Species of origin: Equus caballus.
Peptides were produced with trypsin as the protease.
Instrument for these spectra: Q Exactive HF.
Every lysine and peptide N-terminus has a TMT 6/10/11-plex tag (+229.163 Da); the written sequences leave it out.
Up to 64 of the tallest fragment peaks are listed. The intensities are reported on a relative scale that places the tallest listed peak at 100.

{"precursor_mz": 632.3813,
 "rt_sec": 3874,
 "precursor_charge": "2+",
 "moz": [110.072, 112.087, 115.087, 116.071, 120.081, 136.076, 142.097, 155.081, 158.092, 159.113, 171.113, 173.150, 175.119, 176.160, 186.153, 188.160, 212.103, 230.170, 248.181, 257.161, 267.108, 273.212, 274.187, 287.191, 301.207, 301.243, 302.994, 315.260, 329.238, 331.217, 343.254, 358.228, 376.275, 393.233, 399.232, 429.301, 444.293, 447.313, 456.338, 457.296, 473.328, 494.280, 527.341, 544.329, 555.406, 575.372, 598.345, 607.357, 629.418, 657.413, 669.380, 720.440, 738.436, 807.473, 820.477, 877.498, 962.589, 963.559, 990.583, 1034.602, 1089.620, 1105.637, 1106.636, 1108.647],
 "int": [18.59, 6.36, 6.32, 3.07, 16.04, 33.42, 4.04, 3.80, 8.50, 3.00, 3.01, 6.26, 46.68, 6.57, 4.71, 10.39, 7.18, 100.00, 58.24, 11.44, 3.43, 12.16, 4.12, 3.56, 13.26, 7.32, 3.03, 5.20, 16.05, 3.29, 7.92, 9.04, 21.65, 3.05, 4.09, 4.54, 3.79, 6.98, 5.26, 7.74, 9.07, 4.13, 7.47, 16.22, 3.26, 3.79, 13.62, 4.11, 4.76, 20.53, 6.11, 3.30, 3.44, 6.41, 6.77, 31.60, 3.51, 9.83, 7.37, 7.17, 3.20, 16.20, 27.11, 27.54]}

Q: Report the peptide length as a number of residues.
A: It has 10 residues.

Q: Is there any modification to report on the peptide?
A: No modifications to list.

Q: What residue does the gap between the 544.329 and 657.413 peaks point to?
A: The spacing of 113.084 matches leucine or isoleucine (L/I), whose residue mass is 113.084.

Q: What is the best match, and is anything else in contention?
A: AGVSIYGIVR - 99%

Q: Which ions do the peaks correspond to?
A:
- y1, 175.119
- y2, 274.187
- y4, 444.293
- y5, 607.357
- y6, 720.440
- y7, 807.473
- y9, 963.559
- b1, 301.207
- b2, 358.228
- b3, 457.296
- b4, 544.329
- b5, 657.413
- b6, 820.477
- b7, 877.498
- b8, 990.583
- y1-NH3, 158.092
- y2-NH3, 257.161
- a1, 273.212
- a3, 429.301
- a5, 629.418
- a8, 962.589
- immonium R-NH3, 112.087
- immonium Y, 136.076
- tag ion, 230.170

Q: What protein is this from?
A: Carboxymethylenebutenolidase homolog (CMBL, F6UL42), residues 150 to 159.

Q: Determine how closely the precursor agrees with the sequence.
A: Calculated m/z: 632.3848; error: -5.5 ppm.

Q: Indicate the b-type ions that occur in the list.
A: b1, b2, b3, b4, b5, b6, b7 and b8.

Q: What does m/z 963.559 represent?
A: The signal at m/z 963.559 is annotated y9: the last 9 residues (GVSIYGIVR), charge 1+.